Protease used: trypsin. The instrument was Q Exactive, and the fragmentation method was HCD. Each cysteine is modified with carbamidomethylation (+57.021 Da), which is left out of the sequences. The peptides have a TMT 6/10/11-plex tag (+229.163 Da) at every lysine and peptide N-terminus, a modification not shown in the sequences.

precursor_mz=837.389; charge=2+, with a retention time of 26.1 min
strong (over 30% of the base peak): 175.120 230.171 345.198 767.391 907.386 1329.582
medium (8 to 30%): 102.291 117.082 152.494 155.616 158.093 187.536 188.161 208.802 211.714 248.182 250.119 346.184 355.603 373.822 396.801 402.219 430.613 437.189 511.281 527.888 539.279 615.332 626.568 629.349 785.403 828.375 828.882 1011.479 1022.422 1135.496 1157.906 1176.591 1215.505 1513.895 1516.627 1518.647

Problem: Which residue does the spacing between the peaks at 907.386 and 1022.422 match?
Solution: Observed 115.036, residue mass 115.027, matched to aspartate (D).

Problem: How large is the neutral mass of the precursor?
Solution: With 1.00728 as the proton mass, (m/z − 1.00728) × 2 = 1672.763 Da.

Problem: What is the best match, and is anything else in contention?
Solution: DGHLDCQCIGGGR (99%)

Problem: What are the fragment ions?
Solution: 158.093 y1-NH3, 175.120 y1, 230.171 tag ion, 345.198 b1, 346.184 y4, 402.219 b2, 511.281 a3, 539.279 b3, 767.391 b5, 828.375 prec-H2O²⁺, 828.882 prec-NH3²⁺, 907.386 y8, 1022.422 y9, 1135.496 y10, 1215.505 b8, 1329.582 y12

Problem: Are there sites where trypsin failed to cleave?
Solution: Missed sites: 0.

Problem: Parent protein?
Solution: 14 kDa phosphohistidine phosphatase (PHPT1, I3K5C9), residues 69 to 81.

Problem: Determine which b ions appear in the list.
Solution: b1, b2, b3, b5 and b8.

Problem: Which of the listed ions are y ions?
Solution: y1, y4, y8, y9, y10 and y12.